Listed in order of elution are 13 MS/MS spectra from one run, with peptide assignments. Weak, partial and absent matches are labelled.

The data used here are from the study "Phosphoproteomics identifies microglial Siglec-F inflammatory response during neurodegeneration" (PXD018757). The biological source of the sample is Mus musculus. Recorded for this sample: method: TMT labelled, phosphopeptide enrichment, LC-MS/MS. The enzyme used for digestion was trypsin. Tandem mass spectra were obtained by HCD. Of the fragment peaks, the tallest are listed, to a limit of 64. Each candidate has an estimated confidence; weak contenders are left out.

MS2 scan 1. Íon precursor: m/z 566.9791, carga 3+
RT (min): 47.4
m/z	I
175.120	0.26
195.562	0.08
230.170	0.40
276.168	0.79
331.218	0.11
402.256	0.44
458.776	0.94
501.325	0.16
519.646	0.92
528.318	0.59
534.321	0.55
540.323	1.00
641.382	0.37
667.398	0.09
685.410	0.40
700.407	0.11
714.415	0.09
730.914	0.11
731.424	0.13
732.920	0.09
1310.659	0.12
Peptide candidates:
1) (tmt)-TAVTT(ph)PK(tmt)GETR	0.65
2) (tmt)-TAVT(ph)TPK(tmt)GETR	0.35
The peaks do not settle the modification site.
Taxon: Mus musculus
Neutral mass: 1697.915 Da
Peaks accounted for, assuming the first:
| m/z | ion |
|---|---|
| 458.776 | y6++ |
| 276.168 | y2+ |
| 534.321 | parent-H3PO4+++ |
| 402.256 | b2+ |
| 230.170 | intact tag |
| 685.410 | b5-H3PO4+ |
| 641.382 | int. PK(tmt)GE |
| 175.120 | y1+ |
| 501.325 | b3+ |
| 331.218 | b1+ |

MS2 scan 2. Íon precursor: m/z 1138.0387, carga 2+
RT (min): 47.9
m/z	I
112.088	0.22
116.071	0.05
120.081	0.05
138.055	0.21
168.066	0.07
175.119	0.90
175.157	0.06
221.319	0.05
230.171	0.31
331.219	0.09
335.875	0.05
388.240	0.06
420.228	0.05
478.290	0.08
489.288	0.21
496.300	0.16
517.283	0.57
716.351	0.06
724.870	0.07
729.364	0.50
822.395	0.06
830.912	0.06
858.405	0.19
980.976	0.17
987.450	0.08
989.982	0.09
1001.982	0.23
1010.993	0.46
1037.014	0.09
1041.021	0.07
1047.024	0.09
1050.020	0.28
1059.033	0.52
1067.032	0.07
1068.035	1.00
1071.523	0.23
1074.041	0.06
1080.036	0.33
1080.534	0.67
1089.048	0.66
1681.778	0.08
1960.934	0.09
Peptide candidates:
1) (tmt)-TGEPDEEEGTFRS(ph)SIRR	0.35
2) (tmt)-TGEPDEEEGTFRSS(ph)IRR	0.35
3) (tmt)-TGEPDEEEGT(ph)FRSSIRR	0.15
The peaks do not settle the modification site.
Taxon: Mus musculus
Neutral mass: 2274.063 Da
Peaks accounted for, assuming the first:
| m/z | ion |
|---|---|
| 175.119 | y1+ |
| 1089.048 | parent-H3PO4++ |
| 517.283 | b3+ |
| 729.364 | b5+ |
| 230.171 | intact tag |
| 1001.982 | b16-H3PO4++ |
| 112.088 | R-NH3 immonium |
| 489.288 | a3+ |
| 858.405 | b6+ |
| 331.219 | b1+ |
| 987.450 | b7+ |
| 724.870 | y12-H3PO4++ |
| 388.240 | b2+ |
| 830.912 | y14-H3PO4++ |
| 120.081 | F immonium |

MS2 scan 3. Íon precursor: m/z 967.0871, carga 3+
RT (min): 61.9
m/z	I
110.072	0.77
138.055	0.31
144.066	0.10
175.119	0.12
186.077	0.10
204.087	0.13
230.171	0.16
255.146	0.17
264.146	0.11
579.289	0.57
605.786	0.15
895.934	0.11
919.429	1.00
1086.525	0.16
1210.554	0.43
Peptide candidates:
1) (tmt)-TVM(ox)S(ph)GENADEASTAPGHPQDGSYPR	0.25
2) (tmt)-T(ph)VM(ox)SGENADEASTAPGHPQDGSYPR	0.25
3) (tmt)-TVM(ox)SGENADEAS(ph)TAPGHPQDGSYPR	0.05
4) none of these	0.45
The peaks do not settle the modification site.
Neutral mass: 2898.239 Da
Peaks accounted for, assuming the first:
| m/z | ion |
|---|---|
| 919.429 | y8+ |
| 110.072 | H immonium |
| 579.289 | y5+ |
| 1210.554 | y11+ |
| 255.146 | y2-NH3+ |
| 230.171 | intact tag |
| 605.786 | y11++ |
| 175.119 | y1+ |

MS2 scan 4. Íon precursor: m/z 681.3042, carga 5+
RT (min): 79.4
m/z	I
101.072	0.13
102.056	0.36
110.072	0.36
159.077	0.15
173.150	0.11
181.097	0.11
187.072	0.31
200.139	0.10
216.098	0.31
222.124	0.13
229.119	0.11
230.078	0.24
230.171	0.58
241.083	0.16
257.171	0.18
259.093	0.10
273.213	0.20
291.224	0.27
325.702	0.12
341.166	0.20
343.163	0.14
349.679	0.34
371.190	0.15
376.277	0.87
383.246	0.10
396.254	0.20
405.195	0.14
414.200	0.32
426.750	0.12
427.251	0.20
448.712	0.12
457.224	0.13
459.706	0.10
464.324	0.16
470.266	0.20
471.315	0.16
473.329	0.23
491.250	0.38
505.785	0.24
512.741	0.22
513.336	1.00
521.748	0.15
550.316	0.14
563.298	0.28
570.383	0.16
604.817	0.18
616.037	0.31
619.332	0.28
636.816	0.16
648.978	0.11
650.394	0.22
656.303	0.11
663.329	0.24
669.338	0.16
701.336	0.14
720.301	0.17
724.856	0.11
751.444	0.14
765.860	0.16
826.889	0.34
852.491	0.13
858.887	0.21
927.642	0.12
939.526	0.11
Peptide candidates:
1) (tmt)-M(ox)NC(cam)S(ph)PTSQIDNIGEEEM(ox)DASTTHHK(tmt)	0.95
Precursor error: +6.7 ppm
Matched intensity: 55%
Taxon: Mus musculus
Neutral mass: 3401.485 Da
Peaks accounted for:
| m/z | ion |
|---|---|
| 513.336 | y2+ |
| 376.277 | y1+ |
| 230.171 | intact tag |
| 491.250 | b2+ |
| 110.072 | H immonium |
| 102.056 | E immonium |
| 826.889 | y13-CH4SO++ |
| 414.200 | int. PTSQ |
| 563.298 | y8++ |
| 505.785 | y7++ |
| 650.394 | y3+ |
| 858.887 | y13++ |
| 427.251 | b2-CH4SO+ |
| 470.266 | y6++ |
| 604.817 | y9-CH4SO++ |
| 257.171 | y2++ |
| 720.301 | b4-H3PO4+ |
| 765.860 | y11++ |
| 669.338 | y10-CH4SO++ |
| 636.816 | y9++ |
| 701.336 | y10++ |
| 343.163 | int. IDN |
| 751.444 | y4+ |
| 101.072 | Q immonium |
| 852.491 | y5+ |
| 426.750 | y5++ |
| 325.702 | y3++ |
| 939.526 | y6+ |

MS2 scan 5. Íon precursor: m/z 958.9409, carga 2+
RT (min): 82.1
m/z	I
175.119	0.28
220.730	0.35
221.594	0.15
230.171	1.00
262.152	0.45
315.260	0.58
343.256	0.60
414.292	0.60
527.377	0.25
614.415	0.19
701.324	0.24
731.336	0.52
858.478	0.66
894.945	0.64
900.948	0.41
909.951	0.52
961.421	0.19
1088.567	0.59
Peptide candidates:
1) (tmt)-LALSEDTEPS(ph)SSESR	0.35
2) (tmt)-LALSEDTEPSS(ph)SESR	0.30
3) (tmt)-LALSEDTEPSSS(ph)ESR	0.30
The peaks do not settle the modification site.
Taxon: Mus musculus
Neutral mass: 1915.867 Da
Peaks accounted for, assuming the first:
| m/z | ion |
|---|---|
| 230.171 | intact tag |
| 858.478 | b6+ |
| 343.256 | b1+ |
| 414.292 | b2+ |
| 1088.567 | b8+ |
| 315.260 | a1+ |
| 909.951 | parent-H3PO4++ |
| 731.336 | y7-H3PO4+ |
| 262.152 | y2+ |
| 175.119 | y1+ |
| 527.377 | b3+ |
| 961.421 | y9-H3PO4+ |
| 614.415 | b4+ |

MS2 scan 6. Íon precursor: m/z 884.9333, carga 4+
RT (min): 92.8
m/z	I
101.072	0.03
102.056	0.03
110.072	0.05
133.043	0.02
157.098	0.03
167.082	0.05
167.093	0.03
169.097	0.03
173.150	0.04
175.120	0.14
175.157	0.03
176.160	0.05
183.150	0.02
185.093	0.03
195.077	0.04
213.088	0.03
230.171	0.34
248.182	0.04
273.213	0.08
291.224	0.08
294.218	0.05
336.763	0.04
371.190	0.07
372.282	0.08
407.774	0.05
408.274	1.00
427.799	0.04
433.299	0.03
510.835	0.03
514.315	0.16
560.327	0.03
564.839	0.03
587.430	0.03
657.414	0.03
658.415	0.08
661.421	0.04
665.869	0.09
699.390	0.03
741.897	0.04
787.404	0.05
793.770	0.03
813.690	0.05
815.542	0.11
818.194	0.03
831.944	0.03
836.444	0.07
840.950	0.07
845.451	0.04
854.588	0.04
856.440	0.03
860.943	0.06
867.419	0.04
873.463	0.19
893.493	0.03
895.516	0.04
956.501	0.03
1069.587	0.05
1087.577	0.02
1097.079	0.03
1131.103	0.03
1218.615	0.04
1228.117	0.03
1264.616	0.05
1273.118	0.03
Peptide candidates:
1) (tmt)-K(tmt)LDPDTSDC(cam)T(ph)PEK(tmt)DLT(ph)PTQC(cam)VLR	0.85
2) none of these	0.15
Precursor error: +2.6 ppm
Matched intensity: 57%
Taxon: Mus musculus
Neutral mass: 3535.704 Da
Peaks accounted for:
| m/z | ion |
|---|---|
| 408.274 | b3++ |
| 230.171 | intact tag |
| 873.463 | y7+ |
| 514.315 | b5++ |
| 175.120 | y1+ |
| 815.542 | b3+ |
| 665.869 | b8++ |
| 787.404 | b10-H3PO4++ |
| 1069.587 | y9-H3PO4+ |
| 294.218 | b1++ |
| 213.088 | int. DP |
| 856.440 | y7-NH3+ |
| 587.430 | b1+ |
| 956.501 | y8-H3PO4+ |
| 185.093 | int. DP-CO |
| 564.839 | b6++ |
| 699.390 | int. PEK(tmt)D |
| 102.056 | E immonium |
| 101.072 | Q immonium |
| 133.043 | C(cam) immonium |

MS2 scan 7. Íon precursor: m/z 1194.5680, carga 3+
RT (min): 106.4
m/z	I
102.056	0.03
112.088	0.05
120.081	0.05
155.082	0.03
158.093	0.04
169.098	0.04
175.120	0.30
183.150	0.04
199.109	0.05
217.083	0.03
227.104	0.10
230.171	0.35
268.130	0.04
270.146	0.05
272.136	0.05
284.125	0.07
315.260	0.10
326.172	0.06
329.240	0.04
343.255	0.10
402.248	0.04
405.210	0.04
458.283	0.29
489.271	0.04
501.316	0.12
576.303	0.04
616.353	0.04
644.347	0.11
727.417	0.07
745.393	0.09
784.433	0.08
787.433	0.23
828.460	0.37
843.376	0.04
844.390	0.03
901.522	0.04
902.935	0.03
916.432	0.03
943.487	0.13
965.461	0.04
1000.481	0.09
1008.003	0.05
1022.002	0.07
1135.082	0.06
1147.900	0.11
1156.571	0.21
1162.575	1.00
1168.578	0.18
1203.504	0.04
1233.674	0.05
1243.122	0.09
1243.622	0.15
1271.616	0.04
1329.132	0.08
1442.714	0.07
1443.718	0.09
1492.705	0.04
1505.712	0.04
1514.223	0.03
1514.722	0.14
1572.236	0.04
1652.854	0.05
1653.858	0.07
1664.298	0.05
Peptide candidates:
1) (tmt)-LDGETAS(ph)DSESRAETAPLPTSVDDTPEVLNR	0.45
2) (tmt)-LDGETASDS(ph)ESRAETAPLPTSVDDTPEVLNR	0.20
3) (tmt)-LDGETASDSESRAET(ph)APLPTSVDDTPEVLNR	0.15
4) (tmt)-LDGETASDSES(ph)RAETAPLPTSVDDTPEVLNR	0.10
The peaks do not settle the modification site.
Taxon: Mus musculus
Neutral mass: 3580.682 Da
Peaks accounted for, assuming the first:
| m/z | ion |
|---|---|
| 828.460 | y7+ |
| 230.171 | intact tag |
| 175.120 | y1+ |
| 458.283 | b2+ |
| 943.487 | y8+ |
| 501.316 | y4+ |
| 644.347 | b4+ |
| 343.255 | b1+ |
| 315.260 | a1+ |
| 745.393 | b5+ |
| 1000.481 | b8-H3PO4+ |
| 1443.718 | y13+ isotope |
| 1442.714 | y13+ |
| 1653.858 | y15+ isotope |
| 727.417 | y6+ |
| 326.172 | int. PEV |
| 270.146 | int. TAP |
| 112.088 | R-NH3 immonium |
| 1652.854 | y15+ |
| 272.136 | y2-NH3+ |
| 158.093 | y1-NH3+ |
| 616.353 | a4+ |
| 402.248 | y3+ |
| 916.432 | b16-H3PO4++ |
| 102.056 | E immonium |

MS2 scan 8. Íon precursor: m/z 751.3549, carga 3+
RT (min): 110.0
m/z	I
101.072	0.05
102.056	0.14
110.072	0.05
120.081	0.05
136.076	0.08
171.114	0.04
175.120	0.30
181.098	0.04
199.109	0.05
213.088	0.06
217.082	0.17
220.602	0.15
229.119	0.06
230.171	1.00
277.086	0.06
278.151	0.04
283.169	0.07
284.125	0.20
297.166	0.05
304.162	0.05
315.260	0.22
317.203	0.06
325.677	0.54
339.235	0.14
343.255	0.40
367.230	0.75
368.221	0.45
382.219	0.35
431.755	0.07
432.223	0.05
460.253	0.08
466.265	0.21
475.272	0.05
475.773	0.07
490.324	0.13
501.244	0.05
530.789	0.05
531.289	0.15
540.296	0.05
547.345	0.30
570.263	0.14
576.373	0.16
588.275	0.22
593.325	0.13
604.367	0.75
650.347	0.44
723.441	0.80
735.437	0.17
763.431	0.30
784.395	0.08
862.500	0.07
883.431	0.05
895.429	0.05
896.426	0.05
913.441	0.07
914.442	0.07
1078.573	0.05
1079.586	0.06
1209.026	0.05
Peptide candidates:
1) (tmt)-HPEGIVSEVEM(ox)LSS(ph)QER	0.80
2) (tmt)-HPEGIVSEVEM(ox)LS(ph)SQER	0.15
The peaks do not settle the modification site.
Taxon: Mus musculus
Neutral mass: 2251.043 Da
Peaks accounted for, assuming the first:
| m/z | ion |
|---|---|
| 230.171 | intact tag |
| 367.230 | b1+ |
| 325.677 | b4++ |
| 650.347 | b4+ |
| 382.219 | b5++ |
| 763.431 | b5+ |
| 175.120 | y1+ |
| 588.275 | y5-H3PO4+ |
| 466.265 | b7-H2O++ |
| 284.125 | int. PEG |
| 735.437 | a5+ |
| 102.056 | E immonium |
| 339.235 | a1+ |
| 593.325 | b3+ |
| 862.500 | b6+ |
| 431.755 | b6++ |
| 1079.586 | b8+ isotope |
| 304.162 | y2+ |
| 101.072 | Q immonium |
| 530.789 | b8-H2O++ |
| 501.244 | y4-H3PO4+ |
| 110.072 | H immonium |
| 432.223 | y3+ |
| 1078.573 | b8+ |
| 475.272 | b7++ |
| 297.166 | b3++ |

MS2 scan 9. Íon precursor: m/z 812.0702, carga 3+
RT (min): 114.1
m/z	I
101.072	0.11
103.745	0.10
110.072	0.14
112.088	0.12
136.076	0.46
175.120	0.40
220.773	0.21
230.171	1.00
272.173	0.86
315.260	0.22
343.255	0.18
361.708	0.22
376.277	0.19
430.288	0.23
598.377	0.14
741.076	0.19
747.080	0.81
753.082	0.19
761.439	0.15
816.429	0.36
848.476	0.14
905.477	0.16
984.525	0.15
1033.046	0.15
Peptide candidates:
1) (tmt)-LSPAYSLGSLTGAS(ph)PRQS(ph)PR	0.65
2) (tmt)-LSPAYSLGS(ph)LTGASPRQS(ph)PR	0.10
3) (tmt)-LSPAYSLGSLT(ph)GASPRQS(ph)PR	0.05
4) none of these	0.20
The peaks do not settle the modification site.
Taxon: Mus musculus
Neutral mass: 2433.189 Da
Peaks accounted for, assuming the first:
| m/z | ion |
|---|---|
| 230.171 | intact tag |
| 272.173 | y2+ |
| 136.076 | Y immonium |
| 175.120 | y1+ |
| 430.288 | b2+ |
| 361.708 | y6-H3PO4++ |
| 315.260 | a1+ |
| 343.255 | b1+ |
| 761.439 | b5+ |
| 848.476 | b6+ |
| 598.377 | b4+ |
| 112.088 | R-NH3 immonium |
| 101.072 | Q immonium |

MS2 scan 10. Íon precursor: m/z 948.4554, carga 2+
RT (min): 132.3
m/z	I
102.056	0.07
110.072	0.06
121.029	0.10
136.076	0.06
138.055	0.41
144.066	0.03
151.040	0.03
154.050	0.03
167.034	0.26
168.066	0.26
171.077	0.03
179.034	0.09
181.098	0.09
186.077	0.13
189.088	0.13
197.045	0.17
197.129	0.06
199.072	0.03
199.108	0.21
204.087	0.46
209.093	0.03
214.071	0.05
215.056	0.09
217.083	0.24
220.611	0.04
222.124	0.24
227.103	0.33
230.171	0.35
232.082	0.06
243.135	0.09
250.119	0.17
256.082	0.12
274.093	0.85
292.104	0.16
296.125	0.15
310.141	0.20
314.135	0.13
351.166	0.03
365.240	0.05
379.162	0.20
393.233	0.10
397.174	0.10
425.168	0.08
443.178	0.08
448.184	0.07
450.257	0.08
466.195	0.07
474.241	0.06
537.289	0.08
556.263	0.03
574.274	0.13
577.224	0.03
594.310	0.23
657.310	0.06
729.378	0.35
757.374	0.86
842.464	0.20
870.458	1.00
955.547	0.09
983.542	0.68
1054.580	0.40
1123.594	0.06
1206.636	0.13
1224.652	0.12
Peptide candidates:
1) (tmt)-YGSGYLLAST(ph)PESEL	0.90
2) (tmt)-YGSGYLLAS(ph)TPESEL	0.05
The peaks do not settle the modification site.
Precursor error: +8.3 ppm
Matched intensity: 48%
Taxon: Mus musculus
Neutral mass: 1894.896 Da
Peaks accounted for, assuming the first:
| m/z | ion |
|---|---|
| 870.458 | b6+ |
| 757.374 | b5+ |
| 983.542 | b7+ |
| 1054.580 | b8+ |
| 230.171 | intact tag |
| 729.378 | a5+ |
| 594.310 | b4+ |
| 842.464 | a6+ |
| 296.125 | int. PES-H2O |
| 314.135 | int. PES |
| 574.274 | y5+ |
| 1224.652 | b10-H3PO4+ |
| 393.233 | b1+ |
| 243.135 | y2-H2O+ |
| 955.547 | a7+ |
| 450.257 | b2+ |
| 537.289 | b3+ |
| 443.178 | int. PESE |
| 102.056 | E immonium |
| 657.310 | y6-H3PO4+ |
| 136.076 | Y immonium |
| 1123.594 | b9-H2O+ |
| 365.240 | a1+ |
| 556.263 | y5-H2O+ |

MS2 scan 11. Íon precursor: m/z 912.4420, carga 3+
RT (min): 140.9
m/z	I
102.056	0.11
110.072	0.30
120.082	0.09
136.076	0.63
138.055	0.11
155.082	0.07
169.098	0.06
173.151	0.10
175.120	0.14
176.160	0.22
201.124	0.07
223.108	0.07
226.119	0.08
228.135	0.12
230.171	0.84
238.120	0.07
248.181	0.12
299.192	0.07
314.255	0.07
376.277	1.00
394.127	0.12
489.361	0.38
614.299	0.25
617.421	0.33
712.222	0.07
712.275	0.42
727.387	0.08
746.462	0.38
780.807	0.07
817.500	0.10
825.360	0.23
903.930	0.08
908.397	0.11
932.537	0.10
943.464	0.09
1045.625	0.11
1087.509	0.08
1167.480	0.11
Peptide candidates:
1) (tmt)-S(ph)AEDLTDGSYDDILNAEQLK(tmt)	0.90
Precursor error: +1.8 ppm
Matched intensity: 72%
Taxon: Mus musculus
Neutral mass: 2734.304 Da
Peaks accounted for:
| m/z | ion |
|---|---|
| 376.277 | y1+ |
| 230.171 | intact tag |
| 136.076 | Y immonium |
| 712.275 | b4+ |
| 489.361 | y2+ |
| 746.462 | y4+ |
| 617.421 | y3+ |
| 614.299 | b4-H3PO4+ |
| 825.360 | b5+ |
| 394.127 | int. YDD |
| 228.135 | int. LN |
| 102.056 | E immonium |
| 1167.480 | b9-H2O+ |
| 908.397 | b6-H2O+ |
| 817.500 | y5+ |
| 943.464 | b7-H3PO4+ |
| 1087.509 | b9-H3PO4+ |
| 727.387 | b5-H3PO4+ |

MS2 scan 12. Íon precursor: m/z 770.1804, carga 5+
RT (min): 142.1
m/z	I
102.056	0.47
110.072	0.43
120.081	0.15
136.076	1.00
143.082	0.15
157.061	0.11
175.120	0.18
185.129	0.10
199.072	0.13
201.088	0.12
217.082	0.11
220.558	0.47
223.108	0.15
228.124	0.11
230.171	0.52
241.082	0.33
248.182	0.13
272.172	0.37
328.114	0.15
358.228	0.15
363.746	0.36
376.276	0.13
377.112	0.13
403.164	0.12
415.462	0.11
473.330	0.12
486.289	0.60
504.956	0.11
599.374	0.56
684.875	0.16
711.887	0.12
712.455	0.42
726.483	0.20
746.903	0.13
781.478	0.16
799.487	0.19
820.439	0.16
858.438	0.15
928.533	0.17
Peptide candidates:
1) (tmt)-QQLLSEEESYALSC(cam)EIEAAADANTTS(ph)PK(tmt)PR	0.70
2) (tmt)-QQLLSEEESYALSC(cam)EIEAAADANT(ph)TSPK(tmt)PR	0.05
3) (tmt)-QQLLSEEESYALSC(cam)EIEAAADANTT(ph)SPK(tmt)PR	0.05
4) none of these	0.20
The peaks do not settle the modification site.
Taxon: Mus musculus
Neutral mass: 3845.866 Da
Peaks accounted for, assuming the first:
| m/z | ion |
|---|---|
| 136.076 | Y immonium |
| 486.289 | b2+ |
| 599.374 | b3+ |
| 230.171 | intact tag |
| 102.056 | E immonium |
| 712.455 | b4+ |
| 272.172 | y2+ |
| 363.746 | y4++ |
| 726.483 | y4+ |
| 799.487 | b5+ |
| 175.120 | y1+ |
| 928.533 | b6+ |
| 781.478 | b5-H2O+ |
| 820.439 | y14-H3PO4++ |
| 684.875 | y11-H3PO4++ |
| 143.082 | int. AA |
| 358.228 | b1+ |
| 377.112 | int. SC(cam)E |
| 199.072 | int. SE-H2O |
| 403.164 | int. C(cam)EI |
| 201.088 | int. EA |
| 217.082 | int. SE |
| 185.129 | int. AL |

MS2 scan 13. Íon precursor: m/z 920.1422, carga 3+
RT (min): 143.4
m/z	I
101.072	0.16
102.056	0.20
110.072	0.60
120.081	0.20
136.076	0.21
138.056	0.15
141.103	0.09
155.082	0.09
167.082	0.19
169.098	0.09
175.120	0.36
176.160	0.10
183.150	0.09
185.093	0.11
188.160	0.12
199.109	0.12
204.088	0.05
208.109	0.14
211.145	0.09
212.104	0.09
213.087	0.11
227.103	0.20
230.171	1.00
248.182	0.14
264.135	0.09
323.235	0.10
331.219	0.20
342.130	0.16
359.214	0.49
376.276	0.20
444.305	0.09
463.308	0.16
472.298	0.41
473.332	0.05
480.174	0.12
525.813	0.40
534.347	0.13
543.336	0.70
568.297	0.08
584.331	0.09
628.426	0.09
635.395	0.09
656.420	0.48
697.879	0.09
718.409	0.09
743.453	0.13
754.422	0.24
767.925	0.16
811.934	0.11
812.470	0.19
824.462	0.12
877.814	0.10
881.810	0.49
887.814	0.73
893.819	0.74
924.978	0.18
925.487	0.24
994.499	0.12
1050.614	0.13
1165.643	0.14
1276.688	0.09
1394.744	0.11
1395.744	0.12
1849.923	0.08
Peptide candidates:
1) (tmt)-ELALSS(ph)PEDLTQDFEELK(tmt)R	0.98
Precursor error: +6.1 ppm
Matched intensity: 51%
Taxon: Mus musculus
Neutral mass: 2757.405 Da
Peaks accounted for:
| m/z | ion |
|---|---|
| 230.171 | intact tag |
| 543.336 | b3+ |
| 359.214 | b1+ |
| 656.420 | b4+ |
| 472.298 | b2+ |
| 525.813 | y6++ |
| 175.120 | y1+ |
| 754.422 | y10++ |
| 925.487 | y13++ isotope |
| 331.219 | a1+ |
| 120.081 | F immonium |
| 102.056 | E immonium |
| 812.470 | b6-H3PO4+ |
| 924.978 | y13++ |
| 342.130 | int. PED |
| 101.072 | Q immonium |
| 1165.643 | y7+ |
| 743.453 | b5+ |
| 1050.614 | y6+ |
| 1395.744 | y9+ isotope |
| 1394.744 | y9+ |
| 811.934 | y11++ |
| 323.235 | y3++ |
| 697.879 | y9++ |
| 628.426 | a4+ |
| 444.305 | a2+ |
| 1276.688 | y8-NH3+ |